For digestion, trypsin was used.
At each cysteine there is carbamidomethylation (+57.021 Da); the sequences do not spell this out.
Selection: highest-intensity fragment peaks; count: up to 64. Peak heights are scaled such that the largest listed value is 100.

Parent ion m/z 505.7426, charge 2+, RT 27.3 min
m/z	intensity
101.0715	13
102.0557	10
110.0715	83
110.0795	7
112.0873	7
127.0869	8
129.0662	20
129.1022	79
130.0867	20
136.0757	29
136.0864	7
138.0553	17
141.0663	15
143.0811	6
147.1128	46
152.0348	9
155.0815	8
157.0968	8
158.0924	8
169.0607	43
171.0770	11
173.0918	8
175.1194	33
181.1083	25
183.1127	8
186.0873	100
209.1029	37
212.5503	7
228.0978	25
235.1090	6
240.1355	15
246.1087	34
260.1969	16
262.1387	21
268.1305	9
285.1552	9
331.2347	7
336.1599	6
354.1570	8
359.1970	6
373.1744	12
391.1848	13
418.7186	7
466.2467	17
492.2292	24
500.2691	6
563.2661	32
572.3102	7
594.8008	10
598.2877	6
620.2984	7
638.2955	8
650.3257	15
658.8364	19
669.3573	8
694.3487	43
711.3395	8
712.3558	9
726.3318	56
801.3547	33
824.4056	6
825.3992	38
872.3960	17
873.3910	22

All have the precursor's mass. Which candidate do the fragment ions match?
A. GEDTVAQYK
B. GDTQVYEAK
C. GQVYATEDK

Answer: C, GQVYATEDK. Matched ions (b and y): 2 for A, 1 for B and 10 for C.

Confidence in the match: near certain
Peaks accounted for: [(101.07, "imm Q"), (102.06, "imm E"), (129.10, "y1-H2O"), (130.09, "y1-NH3"), (136.08, "imm Y"), (147.11, "y1"), (158.09, "a2"), (169.06, "b2-NH3"), (186.09, "b2"), (262.14, "y2"), (268.13, "b3-NH3"), (285.16, "b3"), (373.17, "y3-H2O"), (391.18, "y3"), (492.23, "y4"), (563.27, "y5"), (620.30, "b6"), (726.33, "y6"), (825.40, "y7")]